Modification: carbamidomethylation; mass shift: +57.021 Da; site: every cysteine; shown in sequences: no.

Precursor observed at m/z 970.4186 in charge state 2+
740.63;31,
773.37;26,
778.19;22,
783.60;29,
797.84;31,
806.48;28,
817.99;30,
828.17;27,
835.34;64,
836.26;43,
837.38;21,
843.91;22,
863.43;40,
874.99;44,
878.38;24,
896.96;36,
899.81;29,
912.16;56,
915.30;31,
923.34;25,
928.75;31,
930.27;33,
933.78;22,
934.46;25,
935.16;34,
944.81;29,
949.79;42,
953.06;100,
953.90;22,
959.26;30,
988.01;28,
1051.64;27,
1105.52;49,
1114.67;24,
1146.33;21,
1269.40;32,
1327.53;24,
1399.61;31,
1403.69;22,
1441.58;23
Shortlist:
* VEEALEAM(ox)SEPEAMEMK (weak)
Peak annotations:
m/z 835.34: y7+
m/z 1105.52: b10+
m/z 836.26: y7+ isotope
m/z 1269.40: y11+
m/z 1051.64: y9+

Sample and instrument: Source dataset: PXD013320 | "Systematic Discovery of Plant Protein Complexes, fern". The sample analysed here came from Ceratopteris richardii. The protein sample was treated with trypsin for digestion. The peptides were measured on Orbitrap Fusion. Expect fragment mass errors of up to 0.5 m/z.